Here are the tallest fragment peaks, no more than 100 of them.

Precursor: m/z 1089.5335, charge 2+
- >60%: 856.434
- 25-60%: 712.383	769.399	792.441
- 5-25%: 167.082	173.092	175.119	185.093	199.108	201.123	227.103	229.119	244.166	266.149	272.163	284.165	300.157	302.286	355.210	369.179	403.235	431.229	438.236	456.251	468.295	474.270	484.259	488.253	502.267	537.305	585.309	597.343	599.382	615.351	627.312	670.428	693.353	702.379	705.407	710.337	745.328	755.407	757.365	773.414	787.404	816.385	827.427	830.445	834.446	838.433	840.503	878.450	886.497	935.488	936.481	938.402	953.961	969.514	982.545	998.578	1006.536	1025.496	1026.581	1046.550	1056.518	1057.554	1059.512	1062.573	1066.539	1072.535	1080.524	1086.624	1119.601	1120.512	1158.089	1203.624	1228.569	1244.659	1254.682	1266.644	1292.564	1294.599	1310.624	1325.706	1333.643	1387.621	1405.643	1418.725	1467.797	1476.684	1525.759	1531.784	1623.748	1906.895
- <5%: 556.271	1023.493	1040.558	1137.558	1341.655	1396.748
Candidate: TAVPSVFAIGDC[Trioxidation]ISGPM[Oxidation]LAHK [likely] or TAVPSVFAIGDC[Trioxidation]ISGP[Oxidation]MLAHK [unlikely]
The peaks do not settle the modification site.
Protein match: Dihydrolipoyl dehydrogenase (GCSL, D8LBF4); Position in protein: 339-359
Fragment assignments for the leading candidate: b(2) (173.092); a(3) (244.166); b(3) (272.163); y(3) (355.210); internal-PSVF (431.229); b(5)-H2O (438.236); b(5) (456.251); y(4) (468.295); internal-PSVFA (502.267); b(6)-H2O (537.305); internal-PSVFAI (615.351); b(7) (702.379); y(7)-CH4SO (705.407); y(6) (712.383); b(8)-H2O (755.407); y(7) (769.399); b(8) (773.414); y(8)-CH4SO (792.441); y(8)-H2O (838.433); y(8) (856.434); b(9) (886.497); y(18)^2 (953.961); y(9) (969.514); b(11)-H2O (1040.558); y(10)-CH4SO (1056.518); prec-H2O^2 (1080.524); y(10) (1120.512); y(12)-CH4SO (1228.569); y(12) (1292.564); y(13)-CH4SO (1341.655); y(13)-H2O (1387.621); y(13) (1405.643); y(14) (1476.684); y(15) (1623.748); y(18) (1906.895)

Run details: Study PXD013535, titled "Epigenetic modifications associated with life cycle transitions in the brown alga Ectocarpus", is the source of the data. Material from Ectocarpus siliculosus was analysed. Sample conditions: strain: Ec32; material: histones from isolated nuclei; extract: acid-extracted histones, SDS-PAGE gel band, protease digest. The protease used was trypsin. MS/MS on Q Exactive HF-X, fragmentation by HCD.